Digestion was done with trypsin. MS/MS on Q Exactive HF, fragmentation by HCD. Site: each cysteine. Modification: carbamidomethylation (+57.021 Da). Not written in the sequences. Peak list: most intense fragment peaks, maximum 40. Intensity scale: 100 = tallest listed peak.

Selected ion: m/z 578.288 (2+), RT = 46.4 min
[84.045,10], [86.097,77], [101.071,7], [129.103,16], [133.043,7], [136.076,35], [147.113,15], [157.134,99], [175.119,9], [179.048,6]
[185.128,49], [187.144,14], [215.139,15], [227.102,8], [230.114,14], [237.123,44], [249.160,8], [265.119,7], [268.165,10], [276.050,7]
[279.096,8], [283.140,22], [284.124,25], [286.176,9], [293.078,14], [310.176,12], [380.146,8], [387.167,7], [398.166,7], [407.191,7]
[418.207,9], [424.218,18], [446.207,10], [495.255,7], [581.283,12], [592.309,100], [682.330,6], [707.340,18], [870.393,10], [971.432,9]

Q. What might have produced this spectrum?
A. ALTYDPANYK
Probability correct: 0.99

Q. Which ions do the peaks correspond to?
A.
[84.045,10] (?), [86.097,77] (L/I immonium), [101.071,7] (?), [129.103,16] (y1-H2O), [133.043,7] (?), [136.076,35] (Y immonium), [147.113,15] (y1), [157.134,99] (a2), [175.119,9] (?), [179.048,6] (?)
[185.128,49] (b2), [187.144,14] (LT-CO internal), [215.139,15] (LT internal), [227.102,8] (?), [230.114,14] (?), [237.123,44] (TY-CO internal), [249.160,8] (?), [265.119,7] (TY internal), [268.165,10] (b3-H2O), [276.050,7] (?)
[279.096,8] (YD internal), [283.140,22] (PAN internal), [284.124,25] (DPA internal), [286.176,9] (b3), [293.078,14] (?), [310.176,12] (y2), [380.146,8] (TYD internal), [387.167,7] (?), [398.166,7] (DPAN internal), [407.191,7] (y3-NH3)
[418.207,9] (?), [424.218,18] (y3), [446.207,10] (?), [495.255,7] (y4), [581.283,12] (?), [592.309,100] (y5), [682.330,6] (?), [707.340,18] (y6), [870.393,10] (y7), [971.432,9] (?)

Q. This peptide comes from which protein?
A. BBSome complex member BBS4 (Bbs4, Q8C1Z7, Mus musculus), residues 228 to 237.

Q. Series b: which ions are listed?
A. b2 and b3.

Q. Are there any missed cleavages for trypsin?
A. Missed sites: 0.